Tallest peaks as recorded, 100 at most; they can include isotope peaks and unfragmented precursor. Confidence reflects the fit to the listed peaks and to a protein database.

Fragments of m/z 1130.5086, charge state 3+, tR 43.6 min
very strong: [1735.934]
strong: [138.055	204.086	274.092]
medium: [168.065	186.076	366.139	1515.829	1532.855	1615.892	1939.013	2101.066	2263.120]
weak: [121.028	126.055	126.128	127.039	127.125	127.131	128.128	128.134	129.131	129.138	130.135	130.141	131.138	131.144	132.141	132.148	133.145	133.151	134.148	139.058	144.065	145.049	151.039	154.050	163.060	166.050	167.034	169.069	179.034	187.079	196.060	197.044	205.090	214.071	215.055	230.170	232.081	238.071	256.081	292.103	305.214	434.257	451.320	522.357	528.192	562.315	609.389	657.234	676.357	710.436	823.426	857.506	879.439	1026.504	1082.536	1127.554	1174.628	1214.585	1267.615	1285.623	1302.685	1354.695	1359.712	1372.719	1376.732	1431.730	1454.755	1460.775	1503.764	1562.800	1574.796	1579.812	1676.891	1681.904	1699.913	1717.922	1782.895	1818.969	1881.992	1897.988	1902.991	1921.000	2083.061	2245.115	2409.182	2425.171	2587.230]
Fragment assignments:
451.320 → y1 +K(+304.21)
522.357 → y2 +A
609.389 → y3 +S
710.436 → y4 +T
857.506 → y5 +F
434.257 → b1 +(+304.21)-E
138.055 → oxonium HexNAc fragment
144.065 → oxonium HexNAc fragment
168.065 → oxonium HexNAc-2H2O
186.076 → oxonium HexNAc-H2O
204.086 → oxonium HexNAc
274.092 → oxonium NeuAc-H2O
292.103 → oxonium NeuAc
366.139 → oxonium HexHexNAc
528.192 → oxonium Hex2HexNAc
1532.855 → Y0
1735.934 → Y1
1881.992 → Y1+Fuc
1939.013 → Y2
2101.066 → Y3
2263.120 → Y4
2425.171 → Y5
305.214 → intact tag
126.128 → tag reporter
127.125 → tag reporter
127.131 → tag reporter
128.128 → tag reporter
128.134 → tag reporter
129.131 → tag reporter
129.138 → tag reporter
130.135 → tag reporter
130.141 → tag reporter
131.138 → tag reporter
131.144 → tag reporter
132.141 → tag reporter
132.148 → tag reporter
133.145 → tag reporter
133.151 → tag reporter
134.148 → tag reporter
139.058 → oxonium HexNAc fragment M+1
169.069 → oxonium HexNAc-2H2O M+1
187.079 → oxonium HexNAc-H2O M+1
205.090 → oxonium HexNAc M+1
Match: (+304.21)-EQN(+1856.66)FTSAK(+304.21) - probable, 90%
Modified residues: a TMTpro tag on the N-terminus, an N-glycan of composition HexNAc3Hex5Fuc1NeuAc1 on N3 and a TMTpro tag on K8
Calculated monoisotopic mass: 3388.5047 Da
Intensity explained: 77%
Cleavages seen: 6 of 7
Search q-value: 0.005
Protein's organism: Rattus norvegicus
Precursor neutral mass: 3388.504 Da
Residues the ladder does not order: Q2-N3

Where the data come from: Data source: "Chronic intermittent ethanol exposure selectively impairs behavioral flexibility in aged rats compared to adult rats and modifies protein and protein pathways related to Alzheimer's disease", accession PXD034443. Origin (species): Rattus norvegicus. Conditions of this sample: material: hippocampus; time: young adult (8 weeks old at start); tmt mix: ethanol gavage and water gavage rats; fraction: 19. Digest: trypsin. These spectra were measured on Q Exactive HF.